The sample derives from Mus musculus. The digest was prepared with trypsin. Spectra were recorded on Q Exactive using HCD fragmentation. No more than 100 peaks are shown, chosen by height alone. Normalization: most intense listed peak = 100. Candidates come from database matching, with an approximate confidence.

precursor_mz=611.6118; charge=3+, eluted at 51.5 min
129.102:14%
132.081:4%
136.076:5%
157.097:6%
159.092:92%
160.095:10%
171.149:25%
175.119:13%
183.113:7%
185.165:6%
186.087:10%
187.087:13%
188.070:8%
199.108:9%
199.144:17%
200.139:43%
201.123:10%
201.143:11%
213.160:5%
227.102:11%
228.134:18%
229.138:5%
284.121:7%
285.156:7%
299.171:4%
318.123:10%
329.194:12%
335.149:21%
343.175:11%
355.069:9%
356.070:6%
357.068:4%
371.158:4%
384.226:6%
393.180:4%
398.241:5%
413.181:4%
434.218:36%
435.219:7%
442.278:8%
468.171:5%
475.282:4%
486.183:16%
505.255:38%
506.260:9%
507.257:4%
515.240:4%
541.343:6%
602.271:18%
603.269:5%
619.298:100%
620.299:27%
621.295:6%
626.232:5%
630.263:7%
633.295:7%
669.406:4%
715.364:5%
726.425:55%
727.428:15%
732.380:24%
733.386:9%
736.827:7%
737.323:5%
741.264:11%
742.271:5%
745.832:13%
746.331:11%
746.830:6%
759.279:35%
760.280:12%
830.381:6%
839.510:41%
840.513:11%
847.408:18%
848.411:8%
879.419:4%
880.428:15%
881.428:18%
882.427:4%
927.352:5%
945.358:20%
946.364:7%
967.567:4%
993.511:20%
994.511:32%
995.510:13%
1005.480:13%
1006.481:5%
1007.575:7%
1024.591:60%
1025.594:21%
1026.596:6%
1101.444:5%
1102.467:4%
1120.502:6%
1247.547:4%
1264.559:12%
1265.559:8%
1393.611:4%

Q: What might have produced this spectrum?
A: GVWPEGSDGTDINAVC(+57.02)R
Probability correct: 99%
Other candidates: none close

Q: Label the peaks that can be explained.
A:
129.102,a2
157.097,b2
159.092,imm(W)
160.095,imm(W) isotope
175.119,y1
186.087,int. NA
199.108,int. PE-CO
200.139,int. IN-CO
201.143,int. IN-CO isotope
227.102,int. PE
228.134,int. IN
229.138,int. IN isotope
285.156,int. NAV
299.171,int. INA
318.123,y2-NH3
335.149,y2
343.175,b3
371.158,int. PEGS
398.241,int. INAV
413.181,int. WPE
434.218,y3
435.219,y3 isotope
486.183,int. PEGSD
505.255,y4
506.260,y4 isotope
602.271,y5-NH3
619.298,y5
620.299,y5 isotope
732.380,y6
733.386,y6 isotope
736.827,y14-H2O^2
737.323,y14-H2O^2 isotope
745.832,y14^2
746.331,y14^2 isotope
746.830,y14^2 2nd isotope
830.381,y7-NH3
847.408,y7
848.411,y7 isotope
1005.480,y9
1006.481,y9 isotope
1101.444,b11
1120.502,y10
1264.559,y12
1265.559,y12 isotope
1393.611,y13

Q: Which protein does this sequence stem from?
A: Echinoderm microtubule-associated protein-like 1 (Eml1, Q05BC3), residues 730 to 746.

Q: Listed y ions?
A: y1, y2, y3, y4, y5, y6, y7, y9, y10, y12, y13 and y14.

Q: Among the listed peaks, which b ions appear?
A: b2, b3 and b11.